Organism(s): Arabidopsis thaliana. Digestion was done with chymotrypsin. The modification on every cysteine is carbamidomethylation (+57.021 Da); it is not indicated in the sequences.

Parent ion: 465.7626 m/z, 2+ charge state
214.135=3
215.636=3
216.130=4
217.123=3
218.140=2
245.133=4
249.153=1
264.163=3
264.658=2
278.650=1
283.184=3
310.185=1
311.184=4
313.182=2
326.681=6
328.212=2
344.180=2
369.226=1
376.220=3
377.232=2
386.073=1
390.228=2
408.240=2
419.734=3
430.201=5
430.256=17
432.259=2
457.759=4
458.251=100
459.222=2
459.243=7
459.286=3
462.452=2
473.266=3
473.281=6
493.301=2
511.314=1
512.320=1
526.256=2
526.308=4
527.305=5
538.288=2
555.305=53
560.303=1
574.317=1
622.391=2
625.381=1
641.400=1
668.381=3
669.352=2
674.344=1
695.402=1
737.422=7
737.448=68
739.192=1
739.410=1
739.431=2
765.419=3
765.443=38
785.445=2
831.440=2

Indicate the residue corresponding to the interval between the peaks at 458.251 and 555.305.
A gap of 97.054 fits proline (P), residue mass 97.053.

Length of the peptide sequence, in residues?
The peptide is 8 residues long.

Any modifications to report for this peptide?
No, none.

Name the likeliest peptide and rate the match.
{"GRPFPPLF": "secure, 99%"}

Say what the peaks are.
a3: 283.184
b3: 311.184
b6^2: 326.681
y3: 376.220
a4: 430.256
b4: 458.251
y4: 473.281
b5: 555.305
a7: 737.448
b7: 765.443